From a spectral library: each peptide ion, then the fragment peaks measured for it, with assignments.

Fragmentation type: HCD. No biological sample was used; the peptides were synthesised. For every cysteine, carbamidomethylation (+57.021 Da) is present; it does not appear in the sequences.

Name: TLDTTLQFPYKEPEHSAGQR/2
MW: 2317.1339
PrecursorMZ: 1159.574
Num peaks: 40
129.102 166
175.119 111 y1
185.092 95
187.144 280 a2
215.139 261 b2
217.081 87 int(DT)
242.150 141 int(LQ)
298.176 110
300.119 183
312.154 104 b3-H2O
330.165 257 b3
385.215 77
389.221 78 int(LQF)
413.202 259 b4-H2O
431.214 162 b4
443.179 197
479.218 85
496.239 199
514.222 379
516.312 125
518.264 249 y5
532.246 91
609.321 98
627.328 84 b6-H2O
645.314 190
655.327 302 y6
656.322 73
773.375 84 y13(2+)
864.405 97 y8-NH3
881.421 964 y8
1010.463 267 y9
1139.570 79
1301.610 139 y11
1380.660 77 y12-H2O
1398.674 999 y12
1545.740 272 y13
1546.735 292 y13 iso1
1547.714 83
1656.843 94
1674.794 102
Confidence: near certain

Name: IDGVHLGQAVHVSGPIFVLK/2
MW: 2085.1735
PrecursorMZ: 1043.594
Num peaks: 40
110.071 999 H immonium
120.080 332 F immonium
129.102 625 y1-H2O
147.113 413 y1
175.118 272
183.149 313 int(PI-CO)
211.143 220 int(PI)
223.154 219 int(HL-CO)
229.117 188 b2
251.150 322 int(HL)
260.196 374 y2
286.138 253 b3
358.212 224 int(PIF)
409.180 205 int(DGVH)
493.255 217
494.270 562 a5
522.268 780 b5
564.301 570 b11(2+)
592.321 321
598.831 250
606.332 179
607.354 364 a6
635.351 394 b6
676.860 250 b14-H2O(2+)
685.864 195 b14(2+)
686.361 224 b14(2+) iso1
734.396 206 b15(2+)
734.892 269 b15(2+) iso1
773.493 199 y7
776.933 376
790.930 298 b16(2+)
820.431 223 b8
860.523 305 y8
864.459 191 b17(2+)
891.464 278 b9
990.526 544 b10
1127.597 228 b11
1128.571 202
1195.700 200 y11
1226.650 236 b12
Confidence: near certain

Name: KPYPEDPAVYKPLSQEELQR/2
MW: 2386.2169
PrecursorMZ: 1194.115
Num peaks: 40
371.208 57 b3-H2O
389.218 109 b3
416.259 38 y3
495.588 34
495.862 31
545.305 41 y4
602.248 41 int(PYPED)
615.313 63 b5
697.829 36
730.340 999 b6
829.445 74 y14(2+)
851.893 32
925.945 32
979.738 37
997.510 51 b9
997.916 31
1000.005 238 y17(2+)
1007.938 36
1063.528 34
1081.540 282 y18(2+)
1099.582 173 y9
1129.084 34
1130.068 174 y19(2+)
1160.548 46 b10
1166.914 36
1176.534 57
1177.077 57
1185.127 347 parent-H2O(2+)
1185.611 860 parent-NH3(2+)
1186.586 159
1227.643 33
1288.651 68 b11
1290.625 34
1390.739 60 y11
1396.532 48
1511.917 35
1657.894 660 y14
1735.122 33
1756.433 34
1999.086 42
Confidence: near certain

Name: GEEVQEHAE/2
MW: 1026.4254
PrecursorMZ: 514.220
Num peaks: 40
102.055 201 E immonium
110.071 313 H immonium
124.039 126
130.049 75 y1-H2O
141.066 604
148.060 62 y1
159.076 963 a2
183.113 267
187.071 999 b2
201.123 127
209.104 198 int(HA)
211.108 90
228.135 85 int(VQ)
241.082 127
249.098 141 int(EH-H2O)
267.108 286 int(EH)
298.104 104 b3-H2O
316.114 301 b3
320.136 128
338.145 150 y3-H2O
350.148 72
356.158 598 y3
377.157 108 int(QEH-H2O)
378.141 172
395.166 124 int(QEH)
449.180 92
466.202 57 int(QEHA)
467.189 110 y4-H2O
485.201 202 y4
494.233 72 int(VQEH)
577.263 68
595.253 219 y5-H2O
596.231 318 y5-NH3
605.270 71
613.250 245 y5
623.280 111
694.316 88 y6-H2O
712.325 219 y6
823.361 87 y7-H2O
841.372 176 y7
Confidence: near certain

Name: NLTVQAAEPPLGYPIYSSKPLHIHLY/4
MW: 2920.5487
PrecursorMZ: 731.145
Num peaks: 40
129.102 31
136.076 44 Y immonium
183.149 28
200.139 139 a2
201.087 27 int(AE)
228.134 97 b2
311.171 60 b3-H2O
329.182 58 b3
400.174 33
410.241 62 b4-H2O
432.225 64 y3
523.293 49 y13(3+)
528.281 41 int(PPLGY)
556.309 37 b5
600.297 28
600.998 58
609.334 38 b6-H2O
610.322 38 b6-NH3
627.346 94 b6
638.693 89
666.701 77 y17(3+)
679.369 32 y11(2+)
680.372 46 b7-H2O
681.360 59 b7-NH3
698.384 77 b7
699.051 999 y18(3+)
784.436 159 y13(2+)
792.388 28
809.416 61 b8-H2O
810.403 76 b8-NH3
827.425 104 b8
832.462 41
865.969 31 y14(2+)
892.505 84 y7
894.479 121 y15(2+)
900.992 38
901.493 51
951.021 38 y16(2+)
999.547 203 y17(2+)
1048.073 353 y18(2+)
Confidence: near certain